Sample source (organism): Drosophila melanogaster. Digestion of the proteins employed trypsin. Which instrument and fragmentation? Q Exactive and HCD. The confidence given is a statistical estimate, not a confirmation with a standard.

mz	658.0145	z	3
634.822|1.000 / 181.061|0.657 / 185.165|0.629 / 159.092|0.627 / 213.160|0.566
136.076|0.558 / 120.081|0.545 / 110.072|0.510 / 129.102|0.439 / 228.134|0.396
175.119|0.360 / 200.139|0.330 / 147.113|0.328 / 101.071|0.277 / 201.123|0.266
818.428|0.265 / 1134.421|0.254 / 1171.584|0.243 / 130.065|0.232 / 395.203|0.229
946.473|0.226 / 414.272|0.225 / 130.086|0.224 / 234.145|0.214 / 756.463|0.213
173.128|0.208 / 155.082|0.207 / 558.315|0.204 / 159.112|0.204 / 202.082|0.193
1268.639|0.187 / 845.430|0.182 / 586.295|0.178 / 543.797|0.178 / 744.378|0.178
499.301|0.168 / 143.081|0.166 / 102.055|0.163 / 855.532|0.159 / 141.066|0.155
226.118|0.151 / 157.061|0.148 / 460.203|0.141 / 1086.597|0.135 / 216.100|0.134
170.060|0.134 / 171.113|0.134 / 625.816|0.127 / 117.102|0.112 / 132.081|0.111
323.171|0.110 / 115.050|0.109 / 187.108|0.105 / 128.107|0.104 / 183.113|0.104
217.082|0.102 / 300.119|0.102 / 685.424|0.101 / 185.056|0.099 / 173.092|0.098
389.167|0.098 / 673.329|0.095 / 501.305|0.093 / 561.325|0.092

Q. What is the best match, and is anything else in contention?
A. LVVQYTPPQTTADFVHR
Reliability: 0.99

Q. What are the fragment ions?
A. 634.822 y11++, 185.165 a2, 213.160 b2, 136.076 imm. Y, 120.081 imm. F, 110.072 imm. H, 175.119 y1, 101.071 imm. Q, 1171.584 y10, 946.473 y8, 558.315 y4, 1268.639 y11, 845.430 y7, 586.295 y10++, 744.378 y6, 625.816 y11-H2O++, 323.171 int(PPQ), 389.167 int(TTAD)

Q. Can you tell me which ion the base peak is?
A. mz=634.822; ion=y11++; description=the last 11 residues (PPQTTADFVHR), charge 2+